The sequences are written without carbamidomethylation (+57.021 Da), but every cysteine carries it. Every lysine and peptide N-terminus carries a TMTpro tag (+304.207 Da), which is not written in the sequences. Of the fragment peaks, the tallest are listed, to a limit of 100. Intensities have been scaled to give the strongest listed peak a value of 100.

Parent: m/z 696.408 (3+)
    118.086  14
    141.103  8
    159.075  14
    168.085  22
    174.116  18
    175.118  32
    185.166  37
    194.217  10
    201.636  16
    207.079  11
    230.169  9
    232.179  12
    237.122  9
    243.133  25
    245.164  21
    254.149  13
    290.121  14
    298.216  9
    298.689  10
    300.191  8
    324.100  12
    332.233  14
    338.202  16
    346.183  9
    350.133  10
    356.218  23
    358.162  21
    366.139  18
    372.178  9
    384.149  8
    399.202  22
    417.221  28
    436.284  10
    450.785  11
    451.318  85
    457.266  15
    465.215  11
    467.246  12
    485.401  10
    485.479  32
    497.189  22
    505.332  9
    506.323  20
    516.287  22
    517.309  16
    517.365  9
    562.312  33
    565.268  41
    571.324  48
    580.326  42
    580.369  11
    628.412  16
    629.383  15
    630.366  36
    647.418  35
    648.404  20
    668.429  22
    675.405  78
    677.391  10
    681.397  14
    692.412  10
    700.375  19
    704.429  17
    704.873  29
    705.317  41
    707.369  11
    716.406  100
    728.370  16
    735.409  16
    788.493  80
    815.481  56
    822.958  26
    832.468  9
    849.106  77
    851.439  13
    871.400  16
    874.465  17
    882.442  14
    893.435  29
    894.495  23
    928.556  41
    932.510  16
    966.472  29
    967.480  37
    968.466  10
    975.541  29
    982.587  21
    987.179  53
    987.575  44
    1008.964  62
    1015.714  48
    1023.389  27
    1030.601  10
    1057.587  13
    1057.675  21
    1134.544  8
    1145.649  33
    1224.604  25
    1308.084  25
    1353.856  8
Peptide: EQLLLEELVSLVNQR
Reliability: 99%
Modifications: only the fixed ones
Molecular formula: C86[13C]7H160N22[15N]2O29
Calculated mass: 2086.1959 Da
Explained intensity: 23%
Cleavages seen: 11 of 14
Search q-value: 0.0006
From protein: EH domain-binding protein 1-like protein 1 (EHBP1L1, Q8N3D4)
Protein's organism: Homo sapiens
Neutral mass: 2086.202 Da
Fragment annotation:
  175.118 y1
  417.221 y3
  516.287 y4
  629.383 y5
  716.406 y6
  815.481 y7
  928.556 y8
  1057.587 y9
  562.312 b2
  675.405 b3
  788.493 b4
  1030.601 b6
  300.191 int LVS
  356.218 int LLE
  372.178 int LEE

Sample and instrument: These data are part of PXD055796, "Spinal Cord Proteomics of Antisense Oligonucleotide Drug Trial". The sample comes from Homo sapiens. Conditions of this sample: run type: fraction series; material: spinal cord tissue; extract: high-pH reversed-phase peptide fraction; fraction: 05. Protease: trypsin. Fragmentation was carried out by HCD, with Orbitrap Astral as the instrument.